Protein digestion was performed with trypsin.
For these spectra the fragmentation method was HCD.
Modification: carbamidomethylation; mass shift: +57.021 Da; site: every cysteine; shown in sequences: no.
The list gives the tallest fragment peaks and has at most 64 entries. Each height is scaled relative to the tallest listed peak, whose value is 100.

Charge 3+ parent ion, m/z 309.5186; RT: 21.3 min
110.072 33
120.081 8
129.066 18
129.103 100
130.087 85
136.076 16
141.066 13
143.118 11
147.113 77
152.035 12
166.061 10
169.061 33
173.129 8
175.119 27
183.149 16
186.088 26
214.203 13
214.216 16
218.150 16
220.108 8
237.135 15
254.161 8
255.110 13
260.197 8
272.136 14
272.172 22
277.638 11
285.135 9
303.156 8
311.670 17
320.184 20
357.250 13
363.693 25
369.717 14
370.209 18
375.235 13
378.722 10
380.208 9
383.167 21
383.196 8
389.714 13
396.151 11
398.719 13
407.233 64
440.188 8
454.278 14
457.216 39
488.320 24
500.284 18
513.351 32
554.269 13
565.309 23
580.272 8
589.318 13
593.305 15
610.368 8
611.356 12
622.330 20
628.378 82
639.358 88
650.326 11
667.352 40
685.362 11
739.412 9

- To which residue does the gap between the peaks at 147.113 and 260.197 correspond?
  With a residue mass of 113.084, leucine or isoleucine (L/I) matches the gap of 113.084.

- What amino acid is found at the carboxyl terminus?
  Residue: lysine (K).

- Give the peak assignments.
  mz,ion
147.113,y1 +K
260.197,y2 +I
357.250,y3 +P
513.351,y4 +R
628.378,y5 +D
378.722,y6^2 +Q
407.233,y7^2 +G
667.352,b6
129.103,y1-H2O
130.087,y1-NH3
610.368,y5-H2O
611.356,y5-NH3
739.412,y6-NH3
369.717,y6-H2O^2
370.209,y6-NH3^2
398.719,y7-NH3^2
650.326,b6-NH3
143.118,a2
639.358,a6
457.216,int GQDR

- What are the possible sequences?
  LGQDRPIK
Match confidence: firm
Could also be: none

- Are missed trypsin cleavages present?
  No site was missed.

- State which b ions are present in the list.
  b6.

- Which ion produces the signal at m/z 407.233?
  The signal at m/z 407.233 corresponds to y7^2, namely the last 7 residues (GQDRPIK), charge 2+.